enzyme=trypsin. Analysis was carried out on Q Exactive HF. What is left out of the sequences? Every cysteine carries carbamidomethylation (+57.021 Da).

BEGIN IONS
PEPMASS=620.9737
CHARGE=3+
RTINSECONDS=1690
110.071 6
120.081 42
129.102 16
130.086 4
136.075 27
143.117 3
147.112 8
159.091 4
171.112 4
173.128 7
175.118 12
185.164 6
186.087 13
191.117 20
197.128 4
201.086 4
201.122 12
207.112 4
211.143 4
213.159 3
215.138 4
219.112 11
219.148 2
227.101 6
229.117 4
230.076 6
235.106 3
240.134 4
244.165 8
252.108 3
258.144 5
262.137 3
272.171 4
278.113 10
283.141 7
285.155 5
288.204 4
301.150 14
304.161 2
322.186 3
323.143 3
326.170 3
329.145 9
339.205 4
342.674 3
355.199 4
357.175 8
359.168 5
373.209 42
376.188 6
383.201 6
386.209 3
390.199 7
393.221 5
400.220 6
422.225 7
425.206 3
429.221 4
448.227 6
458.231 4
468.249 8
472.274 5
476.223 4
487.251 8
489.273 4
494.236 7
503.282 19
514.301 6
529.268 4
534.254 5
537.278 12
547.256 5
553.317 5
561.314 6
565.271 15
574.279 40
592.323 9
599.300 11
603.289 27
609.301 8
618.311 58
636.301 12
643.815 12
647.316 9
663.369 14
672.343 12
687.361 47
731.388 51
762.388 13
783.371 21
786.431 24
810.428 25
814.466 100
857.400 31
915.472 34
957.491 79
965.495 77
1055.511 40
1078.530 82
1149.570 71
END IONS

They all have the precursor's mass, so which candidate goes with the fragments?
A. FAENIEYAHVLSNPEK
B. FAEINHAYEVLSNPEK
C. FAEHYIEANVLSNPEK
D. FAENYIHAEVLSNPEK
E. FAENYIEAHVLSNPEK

B; FAEINHAYEVLSNPEK.

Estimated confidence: 99%
Ions assigned: 147.11 is y(1)+, 373.21 is y(3)+, 487.25 is y(4)+, 574.28 is y(5)+, 687.36 is y(6)+, 786.43 is y(7)+, 915.47 is y(8)+, 458.23 is y(8)++, 1078.53 is y(9)+, 1149.57 is y(10)+, 643.82 is y(11)++, 219.11 is b(2)+, 783.37 is b(7)+, 129.10 is y(1)-H2O+, 130.09 is y(1)-NH3+, 258.14 is y(2)-H2O+, 355.20 is y(3)-H2O+, 191.12 is a(2)+, 323.14 is internal NHA, 357.18 is internal EIN, 494.24 is internal EINH, 110.07 is immonium H, 120.08 is immonium F, 136.08 is immonium Y